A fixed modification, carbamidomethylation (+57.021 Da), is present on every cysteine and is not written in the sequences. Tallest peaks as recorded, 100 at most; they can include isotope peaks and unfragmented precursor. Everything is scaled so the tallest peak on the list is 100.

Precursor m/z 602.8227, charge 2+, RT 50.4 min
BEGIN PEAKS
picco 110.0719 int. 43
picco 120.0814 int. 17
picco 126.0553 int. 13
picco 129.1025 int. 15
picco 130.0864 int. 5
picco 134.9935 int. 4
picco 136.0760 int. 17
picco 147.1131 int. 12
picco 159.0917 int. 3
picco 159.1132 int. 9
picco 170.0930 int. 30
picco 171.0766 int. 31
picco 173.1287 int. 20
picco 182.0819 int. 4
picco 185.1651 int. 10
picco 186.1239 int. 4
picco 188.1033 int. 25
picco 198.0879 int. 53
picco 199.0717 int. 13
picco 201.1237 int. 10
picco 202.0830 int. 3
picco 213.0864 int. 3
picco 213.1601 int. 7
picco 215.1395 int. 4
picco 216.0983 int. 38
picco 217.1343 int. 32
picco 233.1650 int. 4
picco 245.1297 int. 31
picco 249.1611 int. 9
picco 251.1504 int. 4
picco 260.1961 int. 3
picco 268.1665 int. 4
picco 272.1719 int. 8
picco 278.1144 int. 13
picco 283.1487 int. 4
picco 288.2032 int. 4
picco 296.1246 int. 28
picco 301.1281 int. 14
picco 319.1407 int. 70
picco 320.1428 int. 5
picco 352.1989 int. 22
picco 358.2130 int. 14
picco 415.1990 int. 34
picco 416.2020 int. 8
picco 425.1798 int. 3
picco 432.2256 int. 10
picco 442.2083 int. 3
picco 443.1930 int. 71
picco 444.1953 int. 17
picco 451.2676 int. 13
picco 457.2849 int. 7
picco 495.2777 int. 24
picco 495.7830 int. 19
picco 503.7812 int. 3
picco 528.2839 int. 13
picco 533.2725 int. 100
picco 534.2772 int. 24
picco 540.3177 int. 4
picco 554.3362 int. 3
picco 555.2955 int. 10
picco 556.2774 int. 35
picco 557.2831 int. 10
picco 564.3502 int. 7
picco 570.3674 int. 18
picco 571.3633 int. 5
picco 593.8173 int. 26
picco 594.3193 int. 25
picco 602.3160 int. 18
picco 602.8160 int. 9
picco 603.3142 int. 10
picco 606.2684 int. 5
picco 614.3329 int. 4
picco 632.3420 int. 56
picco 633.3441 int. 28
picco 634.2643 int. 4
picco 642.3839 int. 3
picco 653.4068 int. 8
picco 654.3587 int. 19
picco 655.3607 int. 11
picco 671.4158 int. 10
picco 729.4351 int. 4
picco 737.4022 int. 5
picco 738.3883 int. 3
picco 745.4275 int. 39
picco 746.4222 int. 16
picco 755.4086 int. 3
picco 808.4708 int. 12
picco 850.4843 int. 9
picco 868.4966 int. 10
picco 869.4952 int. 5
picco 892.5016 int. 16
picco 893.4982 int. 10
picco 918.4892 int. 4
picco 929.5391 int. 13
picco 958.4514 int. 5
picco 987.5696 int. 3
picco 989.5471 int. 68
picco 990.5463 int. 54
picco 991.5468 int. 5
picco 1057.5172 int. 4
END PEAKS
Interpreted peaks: y4 (533.2725) | b4-17 (443.1930) | y2 (319.1407) | y8 (989.5471) | y5 (632.3420) | y8 isotope (990.5463) | b2-18 (198.0879) | imm. H (110.0719) | y6 (745.4275) | b2 (216.0983) | b5-17 (556.2774) | internal PF-28 (217.1343) | internal PF (245.1297) | y5 isotope (633.3441) | b3-17 (296.1246) | precursor-18^2+ (593.8173) | a2 (188.1033) | precursor-18^2+ isotope (594.3193) | y4 isotope (534.2772) | y8^2+ (495.2777) | internal TLH (352.1989) | internal VT-28 (173.1287) | b6-18 (654.3587) | y8^2+ isotope (495.7830) | b4-17 isotope (444.1953) | imm. F (120.0814) | imm. Y (136.0760) | y7 (892.5016) | y2-18 (301.1281) | internal PFL (358.2130) | internal VTLH (451.2676) | b2-17 (199.0717) | b6-18 isotope (655.3607) | b8-18 (868.4966) | internal PFLVTL (671.4158) | internal VT (201.1237) | y7 isotope (893.4982) | b5-18 (555.2955) | b5-17 isotope (557.2831) | y3 (432.2256) | internal LV-28 (185.1651) | internal LV (213.1601) | internal PFLV (457.2849) | y2 isotope (320.1428) | b8-18 isotope (869.4952) | y8 2nd isotope (991.5468) | internal LH (251.1504) | y5-18 (614.3329) | y1 (182.0819) | internal TL (215.1395) | b4-18 (442.2083) | b7-18 (755.4086)
Peptide candidates:
- QSPFLVTLHY (prob. 0.99)
PTMs: none
Chemical formula: C58H85N13O15
Error: +1.7 ppm
Bonds covered: 8 of 9
Residues whose order the peaks leave open: Q1-S2

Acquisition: Sample from Homo sapiens. Fragmentation used: HCD.